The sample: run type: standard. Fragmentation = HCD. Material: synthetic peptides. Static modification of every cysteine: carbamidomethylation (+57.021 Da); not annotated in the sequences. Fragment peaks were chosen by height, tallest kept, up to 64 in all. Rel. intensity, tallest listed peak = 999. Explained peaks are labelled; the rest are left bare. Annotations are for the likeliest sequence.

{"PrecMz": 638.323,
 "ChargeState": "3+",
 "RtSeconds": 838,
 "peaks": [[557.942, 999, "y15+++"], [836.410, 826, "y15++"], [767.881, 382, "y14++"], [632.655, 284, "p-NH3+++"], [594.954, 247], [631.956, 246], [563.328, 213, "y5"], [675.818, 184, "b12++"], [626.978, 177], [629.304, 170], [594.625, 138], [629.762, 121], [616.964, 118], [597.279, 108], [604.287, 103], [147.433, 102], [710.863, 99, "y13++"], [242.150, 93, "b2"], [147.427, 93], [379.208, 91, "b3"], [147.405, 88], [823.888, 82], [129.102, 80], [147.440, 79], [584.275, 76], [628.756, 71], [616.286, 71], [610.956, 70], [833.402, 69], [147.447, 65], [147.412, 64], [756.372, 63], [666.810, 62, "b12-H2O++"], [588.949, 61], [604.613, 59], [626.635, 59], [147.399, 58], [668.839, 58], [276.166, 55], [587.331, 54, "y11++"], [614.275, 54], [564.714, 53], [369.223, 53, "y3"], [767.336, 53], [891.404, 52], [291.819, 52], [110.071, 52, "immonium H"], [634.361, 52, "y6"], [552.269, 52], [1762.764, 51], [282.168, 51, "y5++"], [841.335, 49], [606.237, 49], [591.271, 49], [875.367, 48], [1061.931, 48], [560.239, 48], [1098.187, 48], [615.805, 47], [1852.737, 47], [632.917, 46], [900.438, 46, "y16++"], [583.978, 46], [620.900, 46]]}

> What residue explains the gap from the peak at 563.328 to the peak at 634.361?
The spacing comes out at 71.033. That corresponds to alanine (A), residue mass 71.037.

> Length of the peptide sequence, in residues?
17 residues.

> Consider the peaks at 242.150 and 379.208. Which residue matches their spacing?
Observed 137.058, residue mass 137.059, matched to histidine (H).

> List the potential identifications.
IQHNCSRQGPTAPPPPR (prob. 0.99)